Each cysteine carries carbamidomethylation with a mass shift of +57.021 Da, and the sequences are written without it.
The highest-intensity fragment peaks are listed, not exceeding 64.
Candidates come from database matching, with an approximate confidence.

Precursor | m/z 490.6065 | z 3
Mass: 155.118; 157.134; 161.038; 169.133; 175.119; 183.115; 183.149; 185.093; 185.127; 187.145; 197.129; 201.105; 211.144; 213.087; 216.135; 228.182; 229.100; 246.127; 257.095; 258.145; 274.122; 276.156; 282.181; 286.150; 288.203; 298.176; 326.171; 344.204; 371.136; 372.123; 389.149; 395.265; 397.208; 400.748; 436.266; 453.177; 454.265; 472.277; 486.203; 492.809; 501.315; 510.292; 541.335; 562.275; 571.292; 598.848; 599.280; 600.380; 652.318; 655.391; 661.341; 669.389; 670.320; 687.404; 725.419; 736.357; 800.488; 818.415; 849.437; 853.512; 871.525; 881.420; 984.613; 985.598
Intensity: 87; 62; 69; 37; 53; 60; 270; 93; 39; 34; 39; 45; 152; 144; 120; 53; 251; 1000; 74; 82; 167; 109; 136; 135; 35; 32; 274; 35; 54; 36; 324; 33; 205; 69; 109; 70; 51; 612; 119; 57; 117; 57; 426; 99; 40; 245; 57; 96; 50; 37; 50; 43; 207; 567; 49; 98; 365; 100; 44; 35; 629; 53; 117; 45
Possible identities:
1) CLDPIAISKPVEK (0.99)
Modified residues: only the fixed ones
Monoisotopic mass: 1468.7960 Da
Backbone bonds with an ion: 9 of 12
Protein: Secretory leukocyte peptidase inhibitor (SLPI, A0A3Q2HSY2)
Protein positions: 71-83
Species: Equus caballus
Observed mass: 1468.798 Da
Marked peaks:
mz,ion
246.127,a2
871.525,y8
472.277,y4
687.404,y6
541.335,y10^2
800.488,y7
389.149,b3
326.171,LDP internal
183.149,PI-28 internal
598.848,y11^2
670.320,b6
397.208,DPIA internal
274.122,b2
211.144,PI internal
213.087,DP internal
282.181,PIA internal
216.135,SK internal
486.203,b4
984.613,y9
276.156,y2
436.266,y8^2
185.093,DP-28 internal
258.145,y2-18
400.748,y7^2
157.134,IA-28 internal
599.280,b5
492.809,y9^2
371.136,b3-18
454.265,y4-18
652.318,b6-18
669.389,y6-18
571.292,a5
197.129,PV internal
185.127,IA internal
655.391,y12^2
169.133,PV-28 internal
853.512,y8-18
344.204,y6^2
395.265,PIAI internal

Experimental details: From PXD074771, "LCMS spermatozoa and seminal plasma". The biological source of the sample is Equus caballus. enzyme=trypsin. The instrument in this experiment was Q Exactive HF; ions were fragmented by HCD.